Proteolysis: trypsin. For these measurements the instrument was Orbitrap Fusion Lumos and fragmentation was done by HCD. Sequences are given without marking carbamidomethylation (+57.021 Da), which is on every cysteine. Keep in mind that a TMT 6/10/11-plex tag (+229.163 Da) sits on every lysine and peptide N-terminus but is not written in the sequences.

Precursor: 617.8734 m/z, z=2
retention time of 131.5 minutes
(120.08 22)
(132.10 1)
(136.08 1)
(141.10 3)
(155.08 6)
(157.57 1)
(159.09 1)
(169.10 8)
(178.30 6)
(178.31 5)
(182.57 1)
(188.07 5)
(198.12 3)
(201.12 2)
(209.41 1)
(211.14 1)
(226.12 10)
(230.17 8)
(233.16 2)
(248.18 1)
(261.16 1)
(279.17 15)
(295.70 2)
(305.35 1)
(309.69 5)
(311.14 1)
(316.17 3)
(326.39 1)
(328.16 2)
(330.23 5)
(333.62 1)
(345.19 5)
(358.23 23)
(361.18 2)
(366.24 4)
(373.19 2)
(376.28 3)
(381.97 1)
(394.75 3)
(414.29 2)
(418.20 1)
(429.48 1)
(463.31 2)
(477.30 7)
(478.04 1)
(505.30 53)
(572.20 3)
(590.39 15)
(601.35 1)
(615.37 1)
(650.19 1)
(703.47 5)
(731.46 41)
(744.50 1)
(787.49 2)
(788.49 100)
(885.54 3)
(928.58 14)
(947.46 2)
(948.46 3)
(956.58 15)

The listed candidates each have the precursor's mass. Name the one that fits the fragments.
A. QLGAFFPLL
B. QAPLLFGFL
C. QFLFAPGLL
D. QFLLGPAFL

D; QFLLGPAFL. Matched b and y fragment ions: 2 for A, 4 for B, 3 for C and 8 for D.

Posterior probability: 99%
Peak labels:
| m/z | ion |
|---|---|
| 120.08 | immonium F |
| 132.10 | y1+ |
| 141.10 | int. PA-CO |
| 155.08 | int. GP |
| 169.10 | int. PA |
| 226.12 | int. GPA |
| 230.17 | intact tag |
| 261.16 | y2-H2O+ |
| 279.17 | y2+ |
| 316.17 | int. PAF |
| 330.23 | a1+ |
| 358.23 | b1+ |
| 373.19 | int. GPAF |
| 477.30 | a2+ |
| 505.30 | b2+ |
| 590.39 | a3+ |
| 601.35 | b3-NH3+ |
| 703.47 | a4+ |
| 731.46 | b4+ |
| 788.49 | b5+ |
| 885.54 | b6+ |
| 928.58 | a7+ |
| 956.58 | b7+ |